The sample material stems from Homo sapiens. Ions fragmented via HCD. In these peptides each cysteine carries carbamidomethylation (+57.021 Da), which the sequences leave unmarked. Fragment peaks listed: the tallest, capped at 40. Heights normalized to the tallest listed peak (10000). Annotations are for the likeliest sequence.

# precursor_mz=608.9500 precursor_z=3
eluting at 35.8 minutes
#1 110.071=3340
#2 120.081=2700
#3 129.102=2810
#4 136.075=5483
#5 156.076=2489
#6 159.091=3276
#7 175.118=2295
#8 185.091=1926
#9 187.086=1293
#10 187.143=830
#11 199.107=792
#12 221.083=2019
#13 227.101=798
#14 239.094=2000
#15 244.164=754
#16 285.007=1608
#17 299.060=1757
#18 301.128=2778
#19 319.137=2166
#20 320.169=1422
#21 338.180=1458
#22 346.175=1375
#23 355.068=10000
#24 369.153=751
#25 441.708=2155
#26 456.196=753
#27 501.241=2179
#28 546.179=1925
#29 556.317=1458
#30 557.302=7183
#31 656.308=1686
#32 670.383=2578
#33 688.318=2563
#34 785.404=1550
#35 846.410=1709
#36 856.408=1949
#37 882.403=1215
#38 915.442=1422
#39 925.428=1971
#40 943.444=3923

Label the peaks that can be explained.
immonium H 110.071, immonium Y 136.075, y1 156.076, immonium W 159.091, y2-H2O 301.128, y2 319.137, internal-SLH-H2O 320.169, internal-SLH 338.180, b3 369.153, y7 2+ 441.708, y3 456.196, internal-SLHY 501.241, y5 656.308, b5 688.318, b7 856.408, y7 882.403, a8 915.442, b8-H2O 925.428, b8 943.444

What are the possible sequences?
* [-17.0265]-QAWYRPASPESLHYH 99%